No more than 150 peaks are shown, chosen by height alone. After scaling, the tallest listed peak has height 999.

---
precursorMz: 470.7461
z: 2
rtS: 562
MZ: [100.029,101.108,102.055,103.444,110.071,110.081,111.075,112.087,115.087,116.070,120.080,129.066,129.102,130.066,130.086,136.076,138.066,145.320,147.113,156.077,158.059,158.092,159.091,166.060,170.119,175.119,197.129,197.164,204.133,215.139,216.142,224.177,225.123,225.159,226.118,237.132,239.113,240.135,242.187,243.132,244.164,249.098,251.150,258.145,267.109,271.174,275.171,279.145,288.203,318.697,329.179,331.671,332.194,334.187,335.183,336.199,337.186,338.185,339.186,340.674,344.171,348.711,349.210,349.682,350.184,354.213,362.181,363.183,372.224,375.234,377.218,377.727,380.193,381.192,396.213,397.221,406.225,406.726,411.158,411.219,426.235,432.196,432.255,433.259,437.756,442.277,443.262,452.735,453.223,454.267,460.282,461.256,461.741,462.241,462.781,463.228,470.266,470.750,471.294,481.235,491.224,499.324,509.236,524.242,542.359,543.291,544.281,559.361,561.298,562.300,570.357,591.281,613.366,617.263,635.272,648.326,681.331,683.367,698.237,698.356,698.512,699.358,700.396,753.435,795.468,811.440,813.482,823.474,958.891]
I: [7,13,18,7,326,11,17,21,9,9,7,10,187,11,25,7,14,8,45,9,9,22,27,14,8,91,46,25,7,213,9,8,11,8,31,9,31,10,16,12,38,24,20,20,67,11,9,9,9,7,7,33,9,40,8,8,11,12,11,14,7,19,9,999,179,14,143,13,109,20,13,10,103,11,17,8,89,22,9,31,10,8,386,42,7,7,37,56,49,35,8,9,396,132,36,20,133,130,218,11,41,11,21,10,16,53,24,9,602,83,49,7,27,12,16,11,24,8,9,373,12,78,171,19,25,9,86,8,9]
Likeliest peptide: EIHEGSLR, firm, 99%
Modifications: none; Molecular formula: C39H65N13O14; Calculated mass: 939.4774 Da; Precursor error: +0.3 ppm; Share of listed intensity explained: 67%; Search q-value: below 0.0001
Labelled peaks: 102.055 a1 | 110.071 immonium H | 111.075 immonium H isotope | 112.087 immonium R-17 | 158.092 y1-17 | 175.119 y1 | 215.139 a2 | 216.142 a2 isotope | 225.123 b2-18 | 239.113 int HE-28 | 240.135 int GSL-18 | 243.132 b2 | 249.098 int HE-18 | 251.150 int IH | 258.145 int GSL | 267.109 int HE | 271.174 y2-17 | 288.203 y2 | 340.674 y6-18^2+ | 349.682 y6^2+ | 350.184 y6^2+ isotope | 362.181 b3-18 | 363.183 b3-18 isotope | 375.234 y3 | 380.193 b3 | 381.192 b3 isotope | 406.225 y7^2+ | 406.726 y7^2+ isotope | 411.158 int HEGS | 432.255 y4 | 433.259 y4 isotope | 461.741 prec-18^2+ | 462.241 prec-18^2+ isotope | 491.224 b4-18 | 509.236 b4 | 543.291 y5-18 | 561.298 y5 | 562.300 y5 isotope | 635.272 b6-18 | 681.331 y6-17 | 698.356 y6 | 699.358 y6 isotope | 811.440 y7
Likely co-fragmented peptide: KLSGIAPQK, 2+, precursor 471.29. Ions: 147.113 y1 | 242.187 b2 | 275.171 y2 | 372.224 y3 | 443.262 y4 | 499.324 b5 | 570.357 b6 | 613.366 y6 | 700.396 y7 | 795.468 b8 | 813.482 y8

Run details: The analysed material came from Akkermansia muciniphila ATCC BAA-835. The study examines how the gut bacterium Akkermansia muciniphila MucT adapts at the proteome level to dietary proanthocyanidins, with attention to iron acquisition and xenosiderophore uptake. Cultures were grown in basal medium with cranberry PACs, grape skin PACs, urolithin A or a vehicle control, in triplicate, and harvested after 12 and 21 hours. Cell pellets lysed by sonication in Tris buffer, proteins reduced, alkylated and trypsin digested; peptides analysed by nanoLC-MS/MS on an nLC1000 with an Orbitrap Exploris 480. Recorded for this sample: strain: MucT (ATCC BAA-835); material: cells; medium: basal medium; treatment: vehicle control; time: 21 h. Digested with trypsin. Spectra were recorded on Orbitrap Exploris 480 using HCD fragmentation.